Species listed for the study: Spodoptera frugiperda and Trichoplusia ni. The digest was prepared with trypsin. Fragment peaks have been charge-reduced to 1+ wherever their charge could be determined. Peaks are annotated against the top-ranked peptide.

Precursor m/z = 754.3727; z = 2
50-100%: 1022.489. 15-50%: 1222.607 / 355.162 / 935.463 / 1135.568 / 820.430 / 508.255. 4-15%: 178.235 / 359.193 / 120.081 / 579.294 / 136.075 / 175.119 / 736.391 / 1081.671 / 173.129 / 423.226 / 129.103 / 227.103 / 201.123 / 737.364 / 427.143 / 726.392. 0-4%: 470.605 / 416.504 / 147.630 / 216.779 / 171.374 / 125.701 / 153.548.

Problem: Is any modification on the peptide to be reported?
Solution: No modification to report.

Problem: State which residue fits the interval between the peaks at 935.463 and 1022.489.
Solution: The residue matching the gap of 87.026 is serine (S), residue mass 87.032.

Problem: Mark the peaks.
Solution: 175.119 y1 +R, 508.255 y4 +GFE, 579.294 y5 +A, 820.430 y7 +QL, 935.463 y8 +D, 1022.489 y9 +S, 1135.568 y10 +I, 1222.607 y11 +S, 355.162 b4-H2O, 173.129 int. IS-CO, 201.123 int. IS, 120.081 immonium F

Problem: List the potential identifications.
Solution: GDISISDQLAGFER, probability 0.99

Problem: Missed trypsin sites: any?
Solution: No missed sites.

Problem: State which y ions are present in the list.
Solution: y1, y4, y5, y7, y8, y9, y10 and y11.